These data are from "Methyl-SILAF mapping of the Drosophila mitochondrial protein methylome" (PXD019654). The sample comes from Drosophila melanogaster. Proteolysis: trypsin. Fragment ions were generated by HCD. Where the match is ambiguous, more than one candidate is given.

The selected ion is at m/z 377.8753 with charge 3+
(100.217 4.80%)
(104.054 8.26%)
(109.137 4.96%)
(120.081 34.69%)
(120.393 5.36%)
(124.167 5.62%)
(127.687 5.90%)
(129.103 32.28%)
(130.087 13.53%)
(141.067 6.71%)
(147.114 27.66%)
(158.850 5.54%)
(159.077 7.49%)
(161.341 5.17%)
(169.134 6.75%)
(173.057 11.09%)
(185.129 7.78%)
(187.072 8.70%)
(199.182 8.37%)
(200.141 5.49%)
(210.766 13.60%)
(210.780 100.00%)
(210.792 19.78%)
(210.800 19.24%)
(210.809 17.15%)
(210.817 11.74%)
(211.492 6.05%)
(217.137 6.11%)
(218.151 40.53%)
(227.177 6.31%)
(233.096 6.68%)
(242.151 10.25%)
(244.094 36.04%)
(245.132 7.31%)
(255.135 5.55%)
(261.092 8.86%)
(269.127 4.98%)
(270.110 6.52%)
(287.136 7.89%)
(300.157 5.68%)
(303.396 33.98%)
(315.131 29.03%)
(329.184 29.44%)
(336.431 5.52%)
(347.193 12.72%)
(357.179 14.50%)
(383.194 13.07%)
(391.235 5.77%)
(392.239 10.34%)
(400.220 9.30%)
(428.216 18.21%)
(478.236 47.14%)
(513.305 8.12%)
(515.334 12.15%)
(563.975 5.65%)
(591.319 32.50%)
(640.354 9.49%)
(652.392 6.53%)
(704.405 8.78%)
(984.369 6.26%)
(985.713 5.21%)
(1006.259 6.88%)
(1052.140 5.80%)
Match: ADGALLLMEAK (prob. 0.99)
Chemical formula: C49H86N12O16S
Theoretical neutral mass: 1130.6005 Da
Precursor mass error: +3.1 ppm
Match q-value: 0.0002
Source protein: ATP synthase subunit b, mitochondrial (ATPsynB, Q94516)
Protein's organism: Drosophila melanogaster
Residues the ladder does not order: A1-D2
Fragment ions:
  104.054 M immonium
  129.103 y1-H2O+
  130.087 y1-NH3+
  147.114 y1+
  159.077 a2+
  187.072 b2+
  200.141 y2-H2O+
  218.151 y2+
  242.151 internal GAL
  244.094 b3+
  287.136 a4+
  315.131 b4+
  329.184 y3-H2O+
  347.193 y3+
  357.179 internal DGAL
  400.220 a5+
  428.216 b5+
  478.236 y4+
  591.319 y5+
  704.405 y6+